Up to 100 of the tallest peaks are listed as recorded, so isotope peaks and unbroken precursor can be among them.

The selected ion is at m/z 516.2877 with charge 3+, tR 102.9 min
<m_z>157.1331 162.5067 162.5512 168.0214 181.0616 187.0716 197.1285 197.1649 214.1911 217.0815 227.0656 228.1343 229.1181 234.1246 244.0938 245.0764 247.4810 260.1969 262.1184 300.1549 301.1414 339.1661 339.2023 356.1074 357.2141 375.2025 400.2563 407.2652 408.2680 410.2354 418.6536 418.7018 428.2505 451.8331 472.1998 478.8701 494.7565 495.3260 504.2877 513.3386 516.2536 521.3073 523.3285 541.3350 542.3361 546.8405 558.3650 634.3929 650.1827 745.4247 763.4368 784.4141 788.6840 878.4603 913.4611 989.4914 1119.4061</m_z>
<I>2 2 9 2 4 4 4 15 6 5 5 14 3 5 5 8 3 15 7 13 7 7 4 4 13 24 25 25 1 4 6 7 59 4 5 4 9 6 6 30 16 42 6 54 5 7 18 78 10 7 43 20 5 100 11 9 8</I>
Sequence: KIDALQDEINFLK (99%)
Chemical formula: C70H115N17O22; Calculated monoisotopic mass: 1545.8403 Da; Error: +0.7 ppm; Share of listed intensity explained: 81%; Bond coverage: 9 of 12; Protein match: Glial fibrillary acidic protein (LOC113046040, A0A6P6JTW5); Protein positions: 201-213; Precursor neutral mass: 1545.841 Da; Stretches of unproven order: K1-D3, L12-K13
Fragment ions: 260.1969 y2, 407.2652 y3, 521.3073 y4, 634.3929 y5, 763.4368 y6, 878.4603 y7, 357.2141 b3, 428.2505 b4, 541.3350 b5, 784.4141 b7, 913.4611 b8, 504.2877 y4-NH3, 745.4247 y6-H2O, 989.4914 y8-NH3, 494.7565 y8-H2O^2+, 339.2023 b3-H2O, 410.2354 b4-H2O, 523.3285 b5-H2O, 214.1911 a2, 400.2563 a4, 513.3386 a5, 187.0716 internal-DA, 217.0815 internal-DE-CO, 227.0656 internal-DE-H2O, 228.1343 internal-IN, 229.1181 internal-ID, 234.1246 internal-NF-CO, 244.0938 internal-QD, 245.0764 internal-DE, 262.1184 internal-NF, 300.1549 internal-IDA, 375.2025 internal-INF, 408.2680 y3 iso1, 542.3361 b5 iso1

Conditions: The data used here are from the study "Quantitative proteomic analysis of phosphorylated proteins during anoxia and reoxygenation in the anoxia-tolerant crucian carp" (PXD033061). Taxonomy: Carassius carassius. The proteins had been digested by trypsin. Data acquired on Q Exactive.